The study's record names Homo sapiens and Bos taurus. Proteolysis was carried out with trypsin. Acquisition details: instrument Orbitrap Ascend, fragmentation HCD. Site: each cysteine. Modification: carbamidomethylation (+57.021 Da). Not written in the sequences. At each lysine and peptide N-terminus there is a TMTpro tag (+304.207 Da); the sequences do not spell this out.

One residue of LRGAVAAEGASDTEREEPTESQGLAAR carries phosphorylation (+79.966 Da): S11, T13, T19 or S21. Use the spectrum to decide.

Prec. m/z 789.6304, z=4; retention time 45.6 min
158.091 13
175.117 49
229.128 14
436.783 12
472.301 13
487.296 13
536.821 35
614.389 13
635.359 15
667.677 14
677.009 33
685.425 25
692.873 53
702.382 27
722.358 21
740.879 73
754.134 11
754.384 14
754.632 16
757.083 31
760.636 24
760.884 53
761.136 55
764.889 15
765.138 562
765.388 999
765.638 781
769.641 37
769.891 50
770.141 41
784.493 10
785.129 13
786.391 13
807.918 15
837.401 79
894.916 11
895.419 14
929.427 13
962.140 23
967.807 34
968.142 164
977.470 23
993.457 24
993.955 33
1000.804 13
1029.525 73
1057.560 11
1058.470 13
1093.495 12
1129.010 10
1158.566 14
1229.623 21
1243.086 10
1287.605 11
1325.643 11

The peptide is LRGAVAAEGAS[+79.9663]DTEREEPTESQGLAAR; the site is S11. Supporting ion data: y15++ at 837.401 and y16++ at 894.916. Fit: S11, not T13. A fit to y13++ at 722.358, y15++ at 837.401 and y10 at 1029.525 is obtained with S11 and not with T19. Take y7 at 702.382, y15++ at 837.401 and y10 at 1029.525: this evidence fits S11 and not S21.

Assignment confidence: 0.99
Fragment matches: 158.091 is y1-NH3, 175.117 is y1, 229.128 is y2-NH3, 436.783 is b6++, 472.301 is b7++, 487.296 is y5, 536.821 is b8++, 614.389 is b3-NH3, 635.359 is b11-H3PO4++, 685.425 is b4-NH3, 692.873 is b12-H3PO4++, 702.382 is y7, 722.358 is y13++, 765.138 is prec-H3PO4++++, 765.388 is prec-H3PO4++++ isotope, 765.638 is prec-H3PO4++++ 2nd isotope, 784.493 is b5-NH3, 785.129 is prec-H2O++++, 807.918 is b14-H3PO4++, 837.401 is y15++, 894.916 is y16++, 895.419 is y16++ isotope, 929.427 is y17-H3PO4++, 993.457 is y19-H3PO4++, 993.955 is y19-H3PO4++ isotope, 1029.525 is y10, 1093.495 is y21-H3PO4++, 1129.010 is y22-H3PO4++, 1158.566 is y11, 1287.605 is y12